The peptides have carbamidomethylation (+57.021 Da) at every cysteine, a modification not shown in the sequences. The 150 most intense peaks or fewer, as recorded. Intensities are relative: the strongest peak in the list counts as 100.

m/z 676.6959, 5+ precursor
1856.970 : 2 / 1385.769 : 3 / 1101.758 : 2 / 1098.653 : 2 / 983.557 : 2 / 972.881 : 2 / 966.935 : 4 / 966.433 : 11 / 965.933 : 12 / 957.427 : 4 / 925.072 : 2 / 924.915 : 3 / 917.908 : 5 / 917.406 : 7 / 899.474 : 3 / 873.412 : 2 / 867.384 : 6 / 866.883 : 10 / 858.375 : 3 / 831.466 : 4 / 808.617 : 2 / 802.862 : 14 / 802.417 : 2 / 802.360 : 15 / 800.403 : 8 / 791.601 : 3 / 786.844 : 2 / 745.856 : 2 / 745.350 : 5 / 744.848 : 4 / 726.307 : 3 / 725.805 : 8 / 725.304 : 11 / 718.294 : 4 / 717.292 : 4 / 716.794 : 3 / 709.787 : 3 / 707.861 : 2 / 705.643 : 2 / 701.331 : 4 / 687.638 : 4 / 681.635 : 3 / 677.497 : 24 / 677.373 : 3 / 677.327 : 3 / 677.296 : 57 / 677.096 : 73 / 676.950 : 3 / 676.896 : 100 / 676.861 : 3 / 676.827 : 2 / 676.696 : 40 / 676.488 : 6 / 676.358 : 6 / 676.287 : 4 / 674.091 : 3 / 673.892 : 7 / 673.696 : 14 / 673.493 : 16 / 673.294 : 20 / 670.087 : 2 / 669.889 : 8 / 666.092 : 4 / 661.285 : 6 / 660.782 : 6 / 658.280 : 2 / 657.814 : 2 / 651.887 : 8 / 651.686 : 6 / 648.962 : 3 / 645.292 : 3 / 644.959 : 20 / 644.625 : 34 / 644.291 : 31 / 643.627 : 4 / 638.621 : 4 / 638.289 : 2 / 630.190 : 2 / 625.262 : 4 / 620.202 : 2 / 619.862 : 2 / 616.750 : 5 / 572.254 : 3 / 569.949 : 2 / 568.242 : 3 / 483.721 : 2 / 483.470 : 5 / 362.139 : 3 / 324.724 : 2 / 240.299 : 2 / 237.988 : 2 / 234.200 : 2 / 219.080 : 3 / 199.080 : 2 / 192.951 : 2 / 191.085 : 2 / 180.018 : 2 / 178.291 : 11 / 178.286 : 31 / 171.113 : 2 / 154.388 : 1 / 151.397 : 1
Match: M[+15.9949]AE[+14.0157]ENKWTDNAEPTEDSSDYHVTTSQHAR
ID confidence: moderate, 80%
Other contenders: M[+15.9949]AEE[+14.0157]NKWTDNAEPTEDSSDYHVTTSQHAR (very low, 5%)
Same sequence; the site is what is uncertain.
Protein match: Translation initiation factor IF-2 (infB, P0A706)
Neutral mass: 3378.443 Da
Fragment assignments, assuming the first: 191.085 a2; 219.080 b2; 362.139 b3; 568.242 b9^2+; 616.750 b10-NH3^2+; 625.262 b10^2+; 644.291 y17^3+; 644.625 y17^3+ isotope; 644.959 y17^3+ 2nd isotope; 645.292 y17^3+ 3rd isotope; 657.814 y11^2+; 660.782 b11^2+; 661.285 b11^2+ isotope; 673.294 precursor-NH3^5+; 673.493 precursor-NH3^5+ isotope; 673.696 precursor-NH3^5+ 2nd isotope; 673.892 precursor-NH3^5+ 3rd isotope; 676.696 precursor^5+; 676.896 precursor^5+ isotope; 677.096 precursor^5+ 2nd isotope; 677.296 precursor^5+ 3rd isotope; 701.331 y12^2+; 716.794 b12-NH3^2+; 717.292 b12-NH3^2+ isotope; 725.304 b12^2+; 725.805 b12^2+ isotope; 726.307 b12^2+ 2nd isotope; 744.848 y13^2+; 745.350 y13^2+ isotope; 745.856 y13^2+ 2nd isotope; 800.403 y7; 802.360 y14^2+; 802.862 y14^2+ isotope; 858.375 y15-NH3^2+; 866.883 y15^2+; 867.384 y15^2+ isotope; 899.474 y8; 917.406 y16^2+; 917.908 y16^2+ isotope; 957.427 y17-NH3^2+; 965.933 y17^2+; 966.433 y17^2+ isotope; 966.935 y17^2+ 2nd isotope

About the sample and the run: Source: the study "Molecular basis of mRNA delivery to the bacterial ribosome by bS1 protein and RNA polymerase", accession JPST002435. The sample material stems from Escherichia coli. Conditions of this sample: fraction: peptide SEC fraction 7. Digestion enzyme: trypsin. Recorded with HCD fragmentation (instrument: Orbitrap Fusion Lumos).